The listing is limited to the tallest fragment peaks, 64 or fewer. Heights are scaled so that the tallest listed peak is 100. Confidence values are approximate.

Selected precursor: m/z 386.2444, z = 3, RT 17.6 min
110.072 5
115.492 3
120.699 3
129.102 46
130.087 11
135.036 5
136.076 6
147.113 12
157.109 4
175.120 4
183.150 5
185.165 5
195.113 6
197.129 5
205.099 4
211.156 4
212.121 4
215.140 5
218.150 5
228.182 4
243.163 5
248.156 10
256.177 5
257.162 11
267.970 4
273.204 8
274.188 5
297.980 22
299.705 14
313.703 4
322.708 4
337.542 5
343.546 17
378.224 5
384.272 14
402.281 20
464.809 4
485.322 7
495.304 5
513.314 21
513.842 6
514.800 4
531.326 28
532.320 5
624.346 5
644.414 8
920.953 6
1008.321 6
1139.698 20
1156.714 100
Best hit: RVKELEVRK
Posterior probability: 0.99
Other contenders: none
Mods: none; Monoisotopic mass: 1155.7088 Da; Precursor mass error: +2.2 ppm; Explained intensity: 60%; Bonds covered: 6 of 8; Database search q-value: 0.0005; Taxon: Homo sapiens; Residues whose order the peaks leave open: R1-V2, V7-R8
Assigned peaks:
1156.714 precursor+
129.102 y1-H2O+
531.326 y4+
513.314 b4+
402.281 y3+
384.272 b3+
147.113 y1+
257.162 b4++
130.087 y1-NH3+
248.156 b4-H2O++
644.414 y5+
485.322 a4+
495.304 b4-H2O+
256.177 b2+
378.224 b6++
313.703 b5++
322.708 y5++
228.182 a2+

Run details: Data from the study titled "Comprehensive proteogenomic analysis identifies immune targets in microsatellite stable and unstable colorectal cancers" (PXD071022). The sample derives from Homo sapiens. Conditions of this sample: material: primary tumor tissue (colon); clinical group: colorectal adenocarcinoma; extract: HLA class I peptides (W6/32 immunoprecipitation). A protease was not used on the sample before the peptides were measured. Acquisition was done on Orbitrap Ascend.